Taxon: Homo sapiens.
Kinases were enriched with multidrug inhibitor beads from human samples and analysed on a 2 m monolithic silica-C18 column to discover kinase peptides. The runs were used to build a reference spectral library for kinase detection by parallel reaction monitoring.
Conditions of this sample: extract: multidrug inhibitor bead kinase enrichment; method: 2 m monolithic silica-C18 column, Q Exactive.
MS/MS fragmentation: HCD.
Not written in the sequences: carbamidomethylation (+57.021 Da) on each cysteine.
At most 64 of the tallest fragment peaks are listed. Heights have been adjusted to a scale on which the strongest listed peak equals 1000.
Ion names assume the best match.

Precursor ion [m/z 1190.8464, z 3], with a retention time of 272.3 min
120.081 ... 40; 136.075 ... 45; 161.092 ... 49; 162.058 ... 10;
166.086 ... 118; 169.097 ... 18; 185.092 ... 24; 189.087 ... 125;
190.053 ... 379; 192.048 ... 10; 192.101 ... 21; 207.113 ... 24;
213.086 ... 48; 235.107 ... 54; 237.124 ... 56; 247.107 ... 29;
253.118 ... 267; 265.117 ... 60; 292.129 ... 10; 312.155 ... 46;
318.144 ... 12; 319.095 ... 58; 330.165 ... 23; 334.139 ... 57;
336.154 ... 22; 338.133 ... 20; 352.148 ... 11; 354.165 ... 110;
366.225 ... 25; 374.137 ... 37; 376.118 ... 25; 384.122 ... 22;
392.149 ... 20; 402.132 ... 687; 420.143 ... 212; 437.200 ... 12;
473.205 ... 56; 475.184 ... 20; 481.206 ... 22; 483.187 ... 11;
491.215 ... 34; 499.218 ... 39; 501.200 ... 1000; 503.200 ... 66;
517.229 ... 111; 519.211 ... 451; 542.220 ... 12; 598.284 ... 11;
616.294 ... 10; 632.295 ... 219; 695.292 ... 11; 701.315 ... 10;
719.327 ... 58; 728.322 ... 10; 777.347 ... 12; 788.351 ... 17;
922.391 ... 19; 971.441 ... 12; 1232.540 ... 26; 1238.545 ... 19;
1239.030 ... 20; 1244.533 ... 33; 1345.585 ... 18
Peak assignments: 166.086 = y(1), 253.118 = y(2), 354.165 = y(3), 517.229 = y(4), 616.294 = y(5), 1244.533 = y(11), 1345.585 = y(12), 1238.545 = y(22)^2, 190.053 = b(1), 319.095 = b(2), 420.143 = b(3), 519.211 = b(4), 632.295 = b(5), 719.327 = b(6), 235.107 = y(2)-H2O, 336.154 = y(3)-H2O, 499.218 = y(4)-H2O, 598.284 = y(5)-H2O, 402.132 = b(3)-H2O, 501.200 = b(4)-H2O, 701.315 = b(6)-H2O, 788.351 = b(7)-H2O, 162.058 = a(1), 392.149 = a(3), 491.215 = a(4), 161.092 = internal TS-CO, 169.097 = internal PA, 185.092 = internal SP, 189.087 = internal TS, 237.124 = internal YT-CO, 247.107 = internal YT-H2O, 265.117 = internal YT, 312.155 = internal ETV-H2O, 330.165 = internal ETV, 334.139 = internal YTS-H2O, 352.148 = internal YTS, 542.220 = internal PESNN, 120.081 = Imm-F, 136.075 = Imm-Y
Top candidate: [+42.0106]-M[+15.9949]ETVISSDSSPAVENEHPQETPESNNSVYTSF (probable)
Molecular formula: C149H224N38O62S
Mass error: -2.5 ppm
Share of listed intensity explained: 89%
Bonds covered: 14 of 31
From protein: 5'-AMP-activated protein kinase subunit gamma-1 (PRKAG1, P54619)
Position in protein: 1-32
Residues whose order the peaks leave open: S7-S10, P11-E20, P22-S27